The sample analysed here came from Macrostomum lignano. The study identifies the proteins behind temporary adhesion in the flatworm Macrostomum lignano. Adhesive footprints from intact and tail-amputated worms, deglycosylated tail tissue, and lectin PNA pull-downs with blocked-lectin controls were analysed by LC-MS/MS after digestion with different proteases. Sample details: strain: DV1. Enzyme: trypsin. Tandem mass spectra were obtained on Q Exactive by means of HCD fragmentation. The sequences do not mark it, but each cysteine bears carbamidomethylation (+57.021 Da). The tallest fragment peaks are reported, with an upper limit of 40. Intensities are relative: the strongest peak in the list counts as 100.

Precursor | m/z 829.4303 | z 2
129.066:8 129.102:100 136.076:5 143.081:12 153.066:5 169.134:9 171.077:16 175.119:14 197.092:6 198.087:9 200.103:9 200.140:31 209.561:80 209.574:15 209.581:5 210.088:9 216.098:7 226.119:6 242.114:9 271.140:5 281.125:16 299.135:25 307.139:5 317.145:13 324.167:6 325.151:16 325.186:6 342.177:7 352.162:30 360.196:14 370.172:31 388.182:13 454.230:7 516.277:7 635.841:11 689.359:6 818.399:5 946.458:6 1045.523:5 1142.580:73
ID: AGSTAKPVQEISEAGGR
Confidence: near certain
Elemental formula: C68H116N22O26 | Calculated monoisotopic mass: 1656.8431 Da | Cleavages seen: 11 of 16 | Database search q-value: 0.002
Fragment ions: {"y1": 175.119, "y4": 360.196, "y7": 689.359, "y8": 818.399, "y9": 946.458, "y10": 1045.523, "y11": 1142.580, "y12++": 635.841, "b2": 129.066, "b3": 216.098, "b4": 317.145, "b5": 388.182, "b6": 516.277, "b3-H2O": 198.087, "b4-H2O": 299.135, "b5-H2O": 370.172, "internal PVQ": 325.186, "internal PVQE": 454.230}